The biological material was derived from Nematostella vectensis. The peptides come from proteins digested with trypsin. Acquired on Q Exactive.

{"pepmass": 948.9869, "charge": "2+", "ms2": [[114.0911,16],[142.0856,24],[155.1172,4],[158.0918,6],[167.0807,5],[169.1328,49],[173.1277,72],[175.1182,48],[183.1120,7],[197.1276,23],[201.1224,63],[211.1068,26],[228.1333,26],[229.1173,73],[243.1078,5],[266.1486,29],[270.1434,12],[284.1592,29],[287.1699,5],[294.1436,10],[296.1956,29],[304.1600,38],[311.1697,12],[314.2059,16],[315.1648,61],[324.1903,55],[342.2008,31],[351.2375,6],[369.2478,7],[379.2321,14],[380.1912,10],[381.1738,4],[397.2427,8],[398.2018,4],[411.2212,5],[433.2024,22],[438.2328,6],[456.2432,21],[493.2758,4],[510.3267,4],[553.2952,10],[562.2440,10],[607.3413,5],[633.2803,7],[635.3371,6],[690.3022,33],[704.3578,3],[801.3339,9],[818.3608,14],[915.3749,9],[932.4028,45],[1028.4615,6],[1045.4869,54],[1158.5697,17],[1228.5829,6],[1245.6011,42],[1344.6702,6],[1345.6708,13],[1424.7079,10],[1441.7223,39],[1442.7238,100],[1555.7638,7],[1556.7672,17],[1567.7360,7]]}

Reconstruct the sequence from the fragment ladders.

With m/z 948.9869 and charge 2+, the precursor has a neutral mass of 1895.959 Da.

y series read C-terminus first; origin at water plus a proton (19.018):
y1 175.1182: +156.1004 = R
y2 304.1600: +129.0418 = E
y3 433.2024: +129.0424 = E
y4 562.2440: +129.0416 = E
y5 633.2803: +71.0363 = A
y6 690.3022: +57.0219 = G
y7 818.3608: +128.0586 = Q
y8 932.4028: +114.0420 = N
y9 1045.4869: +113.0841 = L/I
y10 1158.5697: +113.0828 = L/I
y11 1245.6011: +87.0314 = S
y12 1344.6702: +99.0691 = V
y13 1441.7223: +97.0521 = P
y14 1555.7638: +114.0415 = N
Mass difference, last y ion to MH+: 341.20 = a stretch that the mass alone does not identify

Take a proton (1.007) as the start and read the b series from the N-terminus:
b1 142.0856: +141.0783 = V with the terminal +42.01
b2 229.1173: +87.0317 = S
b3 342.2008: +113.0835 = L/I
b4 456.2432: +114.0424 = N
b5 553.2952: +97.0520 = P

The peptide comes out as [+42.0106]-VSLNPVSILNQGAEEER, calculated mass 1895.959 Da. The masses do not tell L from I, so that choice is not read from the ladders.

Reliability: confident
Fragment ions: b2 (229.1173) | a2 (201.1224) | internal SLN (315.1648) | b3-H2O (324.1903) | y9 (1045.4869) | internal PV-CO (169.1328) | y1 (175.1182) | y8 (932.4028) | y11 (1245.6011) | y13 (1441.7223) | y2 (304.1600) | y6 (690.3022) | b3 (342.2008) | internal PVS-H2O (266.1486) | internal PVS (284.1592) | internal LN (228.1333) | b2-H2O (211.1068) | b1 (142.0856) | internal PV (197.1276) | y3 (433.2024) | b4 (456.2432) | y10 (1158.5697) | a3 (314.2059) | a1 (114.0911) | y7 (818.3608) | internal NPV (311.1697) | y13-NH3 (1424.7079) | b5 (553.2952) | y4 (562.2440) | y8-NH3 (915.3749) | y7-NH3 (801.3339) | internal PVSI (397.2427) | y5 (633.2803) | y14 (1555.7638) | b4-H2O (438.2328) | y11-NH3 (1228.5829) | y12 (1344.6702) | y9-NH3 (1028.4615) | b6-NH3 (635.3371) | y1-NH3 (158.0918) | internal NQ (243.1078) | internal NPVS (398.2018) | internal PVSIL (510.3267)